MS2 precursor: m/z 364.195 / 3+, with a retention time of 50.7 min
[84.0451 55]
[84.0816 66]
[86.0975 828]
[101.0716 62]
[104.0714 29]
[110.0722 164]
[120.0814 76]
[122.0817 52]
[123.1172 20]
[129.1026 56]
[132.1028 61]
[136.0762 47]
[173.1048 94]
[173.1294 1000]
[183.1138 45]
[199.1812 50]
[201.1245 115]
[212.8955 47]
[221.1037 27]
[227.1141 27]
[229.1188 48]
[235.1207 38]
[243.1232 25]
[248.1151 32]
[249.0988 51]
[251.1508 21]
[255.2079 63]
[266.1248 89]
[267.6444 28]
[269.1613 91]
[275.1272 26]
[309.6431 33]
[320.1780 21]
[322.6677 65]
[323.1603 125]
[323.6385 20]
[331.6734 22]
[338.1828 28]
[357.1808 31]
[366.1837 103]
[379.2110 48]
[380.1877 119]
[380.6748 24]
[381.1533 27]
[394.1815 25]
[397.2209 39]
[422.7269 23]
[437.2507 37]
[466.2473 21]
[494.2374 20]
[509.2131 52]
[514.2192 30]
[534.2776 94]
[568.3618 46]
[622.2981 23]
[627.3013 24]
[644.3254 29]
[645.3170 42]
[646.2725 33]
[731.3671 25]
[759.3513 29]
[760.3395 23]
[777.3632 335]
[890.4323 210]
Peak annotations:
imm. Q-NH3	84.0451
imm. L/I	86.0975
imm. Q	101.0716
imm. H	110.0722
y1	132.1028
a2	173.1294
b2-H2O	183.1138
b2	201.1245
int. LD	229.1188
y2-H2O	251.1508
int. QH	266.1248
y4++	267.6444
y2	269.1613
y5-NH3++	323.1603
y5++	331.6734
int. LDQ	357.1808
y3-H2O	379.2110
y3-NH3	380.1877
y6-NH3++	380.6748
int. DQH	381.1533
y3	397.2209
int. LDQH	494.2374
int. DQHQ	509.2131
y4	534.2776
y5-NH3	645.3170
y6-H2O	759.3513
y6-NH3	760.3395
y6	777.3632
Proposed peptide: SLLDQHQHL 0.99
Calculated mass: 1089.5567 Da; Matched intensity: 69%; Source protein: Probable ATP-dependent RNA helicase DDX41 (DDX41, Q9UJV9); Species: Homo sapiens

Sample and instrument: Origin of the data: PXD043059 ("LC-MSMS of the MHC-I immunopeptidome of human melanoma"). Sample organism: Homo sapiens. Protease digestion: not performed. Spectrometer: orbitrap.